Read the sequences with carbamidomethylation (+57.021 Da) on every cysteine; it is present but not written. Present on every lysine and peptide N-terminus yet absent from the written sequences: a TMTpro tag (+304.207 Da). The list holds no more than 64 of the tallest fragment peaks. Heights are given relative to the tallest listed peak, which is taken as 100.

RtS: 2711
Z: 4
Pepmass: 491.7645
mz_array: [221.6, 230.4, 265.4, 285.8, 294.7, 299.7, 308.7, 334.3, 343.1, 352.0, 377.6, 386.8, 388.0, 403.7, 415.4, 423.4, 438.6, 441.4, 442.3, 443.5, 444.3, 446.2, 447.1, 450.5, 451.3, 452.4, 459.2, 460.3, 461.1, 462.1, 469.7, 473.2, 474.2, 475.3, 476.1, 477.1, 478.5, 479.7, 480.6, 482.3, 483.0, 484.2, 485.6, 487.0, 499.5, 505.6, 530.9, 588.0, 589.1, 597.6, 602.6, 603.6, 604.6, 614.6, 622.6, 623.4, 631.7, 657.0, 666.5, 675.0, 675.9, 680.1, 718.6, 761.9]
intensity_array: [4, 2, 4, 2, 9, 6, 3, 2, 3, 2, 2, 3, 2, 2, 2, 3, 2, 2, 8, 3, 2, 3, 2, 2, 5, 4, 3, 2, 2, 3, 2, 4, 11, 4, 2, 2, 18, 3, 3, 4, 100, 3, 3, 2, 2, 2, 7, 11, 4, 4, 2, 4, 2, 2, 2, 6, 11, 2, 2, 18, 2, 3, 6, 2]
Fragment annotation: 451.3 -> y1 +K; 294.7 -> y2++ +H; 588.0 -> y8++; 631.7 -> y9++ +S; 675.0 -> y10++ +S; 442.3 -> b1 +H; 478.5 -> y6-H2O++; 443.5 -> b1 isotope
Proposed peptide: HSSSSNSQGSIHK
Chance of being right: 99%
Error: -4.0 ppm
Explained intensity: 24%
Bond coverage: 6 of 12
From protein: Protein FAM83B (FAM83B, Q5T0W9)
Taxon: Homo sapiens
Measured neutral mass: 1963.029 Da
Order not fixed by the main ion series: N6-I11

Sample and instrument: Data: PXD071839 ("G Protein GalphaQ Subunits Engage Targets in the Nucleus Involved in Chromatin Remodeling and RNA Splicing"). In terms of species, the sample is from Homo sapiens. The sample: strain: HEK293A; material: cells; extract: streptavidin pulldown of biotinylated proteins; multiplexed conditions: Galphaq(Q209L)-TurboID, Galphaq(wild type)-TurboID, TurboID-CaaX control. The protease used was trypsin. Fragment spectra were generated by CID and measured on Orbitrap Fusion. Fragment m/z values are accurate only to about 0.5.